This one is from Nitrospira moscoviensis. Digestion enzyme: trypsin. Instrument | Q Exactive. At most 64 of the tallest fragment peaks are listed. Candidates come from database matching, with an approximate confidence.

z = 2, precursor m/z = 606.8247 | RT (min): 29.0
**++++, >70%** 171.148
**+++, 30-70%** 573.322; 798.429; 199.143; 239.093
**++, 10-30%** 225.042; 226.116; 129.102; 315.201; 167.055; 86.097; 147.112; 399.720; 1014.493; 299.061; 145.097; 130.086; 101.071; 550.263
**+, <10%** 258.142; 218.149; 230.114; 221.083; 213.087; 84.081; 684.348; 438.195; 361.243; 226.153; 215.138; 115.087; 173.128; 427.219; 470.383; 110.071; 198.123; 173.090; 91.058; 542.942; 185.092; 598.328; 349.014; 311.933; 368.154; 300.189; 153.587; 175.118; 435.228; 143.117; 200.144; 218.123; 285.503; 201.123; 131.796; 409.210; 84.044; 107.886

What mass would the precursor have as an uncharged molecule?
1211.635 Da, the result of (m/z minus 1.00728) times 2.

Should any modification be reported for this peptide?
Negative.

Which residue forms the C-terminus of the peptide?
That is lysine (K).

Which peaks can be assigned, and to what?
147.112 y1 +K, 361.243 y3 +TL, 573.322 y5 +PD, 798.429 y7 +PQ, 399.720 y7^2, 1014.493 y9 +TD, 199.143 b2 +VV, 300.189 b3 +T, 129.102 y1-H2O, 130.086 y1-NH3, 684.348 y6-NH3, 171.148 a2, 173.128 internal VT-CO, 185.092 internal DP-CO, 198.123 internal PQ-CO, 201.123 internal VT, 213.087 internal DP, 215.138 internal TL, 226.116 internal PQ, 427.219 internal PDTL, 438.195 internal DPQP, 84.044 immonium Q-NH3, 84.081 immonium K-NH3, 86.097 immonium L/I, 101.071 immonium Q

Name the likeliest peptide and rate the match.
VVTDPQPDTLK, 0.99

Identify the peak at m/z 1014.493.
That peak, m/z 1014.493, is y9: the last 9 residues (TDPQPDTLK), charge 1+.